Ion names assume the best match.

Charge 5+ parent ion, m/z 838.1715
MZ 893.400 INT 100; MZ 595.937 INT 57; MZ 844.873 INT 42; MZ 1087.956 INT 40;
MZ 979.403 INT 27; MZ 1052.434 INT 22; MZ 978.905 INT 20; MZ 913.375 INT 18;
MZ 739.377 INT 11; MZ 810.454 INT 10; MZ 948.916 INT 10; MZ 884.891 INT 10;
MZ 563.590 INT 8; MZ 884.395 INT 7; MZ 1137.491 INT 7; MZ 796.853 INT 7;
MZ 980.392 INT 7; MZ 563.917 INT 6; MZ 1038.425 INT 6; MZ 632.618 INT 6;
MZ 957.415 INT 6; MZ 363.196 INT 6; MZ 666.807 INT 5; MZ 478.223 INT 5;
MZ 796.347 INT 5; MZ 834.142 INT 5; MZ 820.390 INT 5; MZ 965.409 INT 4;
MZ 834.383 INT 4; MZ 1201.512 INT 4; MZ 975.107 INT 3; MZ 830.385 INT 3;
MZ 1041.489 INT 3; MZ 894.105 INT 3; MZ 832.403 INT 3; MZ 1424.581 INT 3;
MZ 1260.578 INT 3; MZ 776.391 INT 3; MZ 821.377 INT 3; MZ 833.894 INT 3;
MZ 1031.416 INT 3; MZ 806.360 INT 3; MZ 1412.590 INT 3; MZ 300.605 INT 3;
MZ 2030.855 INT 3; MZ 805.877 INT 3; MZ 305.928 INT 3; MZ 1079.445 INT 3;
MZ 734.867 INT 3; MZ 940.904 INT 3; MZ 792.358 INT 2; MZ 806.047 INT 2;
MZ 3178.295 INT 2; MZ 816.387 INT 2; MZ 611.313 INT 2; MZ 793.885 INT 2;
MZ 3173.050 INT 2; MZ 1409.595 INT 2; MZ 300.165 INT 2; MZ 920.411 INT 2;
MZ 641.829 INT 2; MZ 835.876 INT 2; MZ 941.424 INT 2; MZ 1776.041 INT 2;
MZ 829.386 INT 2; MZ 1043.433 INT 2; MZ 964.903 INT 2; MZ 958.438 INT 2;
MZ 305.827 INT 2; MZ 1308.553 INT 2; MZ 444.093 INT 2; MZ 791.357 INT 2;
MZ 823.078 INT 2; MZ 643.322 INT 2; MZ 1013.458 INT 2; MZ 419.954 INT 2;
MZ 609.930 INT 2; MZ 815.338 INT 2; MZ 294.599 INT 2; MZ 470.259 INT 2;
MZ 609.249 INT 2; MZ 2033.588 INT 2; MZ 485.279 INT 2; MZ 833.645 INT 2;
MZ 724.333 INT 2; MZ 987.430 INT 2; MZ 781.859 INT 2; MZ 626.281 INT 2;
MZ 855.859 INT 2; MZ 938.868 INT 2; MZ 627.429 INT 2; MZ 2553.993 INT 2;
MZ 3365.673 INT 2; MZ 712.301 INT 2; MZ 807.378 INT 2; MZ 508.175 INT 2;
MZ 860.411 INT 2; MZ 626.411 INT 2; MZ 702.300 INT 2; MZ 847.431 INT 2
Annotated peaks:
893.40,y17 2+
595.94,y17 3+
844.87,y16 2+
1087.96,b17 2+
979.40,b15 2+ isotope
1052.43,b16 2+
978.91,b15 2+
913.38,b14 2+
948.92,y18-NH3 2+
884.89,y17-NH3 2+
563.59,y16 3+
884.40,y17-H2O 2+
1137.49,b18 2+
796.85,y15 2+ isotope
957.42,y18 2+
363.20,y3
666.81,y12 2+
478.22,y4
796.35,y15 2+
820.39,b7-H2O
1201.51,b19 2+
1079.45,y10
300.17,b2
835.88,y16-H2O 2+
1043.43,b16-H2O 2+
791.36,b12 2+
609.25,b14 3+
724.33,y13 2+
626.28,b5-H2O
855.86,b13 2+
Possible identities: {"LWEQSGHWEHYQEDMFAVQPPGSDRPPSSQSDDSTR": "high"}
Mods: none
Bond coverage: 16 of 35
Source protein: Threonine--tRNA ligase, mitochondrial (TARS2, Q9BW92)
Protein's organism: Homo sapiens
Neutral mass: 4185.821 Da
Stretches of unproven order: L1-W2, E3-Q12, G22-S23, R25-P26, P27-D32, S34-R36

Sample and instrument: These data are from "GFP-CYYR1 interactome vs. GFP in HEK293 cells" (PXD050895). Sample from Homo sapiens. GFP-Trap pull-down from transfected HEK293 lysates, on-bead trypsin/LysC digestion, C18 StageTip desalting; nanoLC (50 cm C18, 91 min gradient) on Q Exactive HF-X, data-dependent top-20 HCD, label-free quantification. Sample details: strain: HEK293; material: cell lysate; extract: GFP-Trap affinity pull-down. The proteins were cleaved with trypsin. Instrument: Q Exactive HF-X (fragmentation by HCD).